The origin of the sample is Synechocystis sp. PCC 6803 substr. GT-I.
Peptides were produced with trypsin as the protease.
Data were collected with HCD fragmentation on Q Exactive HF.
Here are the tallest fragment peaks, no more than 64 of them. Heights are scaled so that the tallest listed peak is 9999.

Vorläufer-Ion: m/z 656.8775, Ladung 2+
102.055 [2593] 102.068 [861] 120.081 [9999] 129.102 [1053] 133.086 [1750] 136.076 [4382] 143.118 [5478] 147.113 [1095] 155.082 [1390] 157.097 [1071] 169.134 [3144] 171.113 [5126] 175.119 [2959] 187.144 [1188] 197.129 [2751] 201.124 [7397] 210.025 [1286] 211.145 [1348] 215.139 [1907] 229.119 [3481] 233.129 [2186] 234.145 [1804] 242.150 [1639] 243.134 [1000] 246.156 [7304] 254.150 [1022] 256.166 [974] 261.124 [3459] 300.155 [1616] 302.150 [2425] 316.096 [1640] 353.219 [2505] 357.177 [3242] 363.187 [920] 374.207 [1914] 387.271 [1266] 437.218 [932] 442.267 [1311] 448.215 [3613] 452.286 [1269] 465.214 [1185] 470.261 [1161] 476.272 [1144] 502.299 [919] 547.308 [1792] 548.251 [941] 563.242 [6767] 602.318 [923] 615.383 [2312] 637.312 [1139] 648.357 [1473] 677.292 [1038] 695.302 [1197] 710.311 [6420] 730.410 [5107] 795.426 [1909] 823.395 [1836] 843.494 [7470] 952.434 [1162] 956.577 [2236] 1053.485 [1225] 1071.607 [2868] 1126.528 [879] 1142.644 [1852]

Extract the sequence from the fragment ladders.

The precursor appears at m/z 656.8775 with charge 2+; its neutral mass is 1311.740 Da.

Series: y; read from: C-terminus; start: water plus a proton (19.018):
y1 175.119: +156.101 = R
y3 387.271: +212.152 = a mass that would fit L/I + V
y4 502.299: +115.028 = D
y5 615.383: +113.084 = L/I
y6 730.410: +115.027 = D
y7 843.494: +113.084 = L/I
y8 956.577: +113.083 = L/I
y9 1071.607: +115.030 = D
y10 1142.644: +71.037 = A
Intact peptide (MH+) less the final y ion: 170.10 = a mass that would fit A + V, or G + L/I

In the b series, reading runs from the N-terminus and begins at a proton (1.007):
b2 171.113: +170.106 = a mass that would fit A + V, or G + L/I
b3 242.150: +71.037 = A
b4 357.177: +115.027 = D
b5 470.261: +113.084 = L/I

Combined: [170.106]ADLLDLD[212.152]R. These steps give only the mass of each gap. L stands for leucine or isoleucine, which have the same mass.

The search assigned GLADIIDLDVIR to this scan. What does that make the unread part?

170.106: GL, 170.106 by calculation
212.152: VI, 212.152 by calculation
The peptide's calculated mass is 1311.740 Da.

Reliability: firm
Peak labels: 143.118 a2, 171.113 b2, 175.119 y1, 242.150 b3, 300.155 int(LAD), 357.177 b4, 387.271 y3, 442.267 a5, 470.261 b5, 502.299 y4, 615.383 y5, 730.410 y6, 843.494 y7, 956.577 y8, 1071.607 y9, 1142.644 y10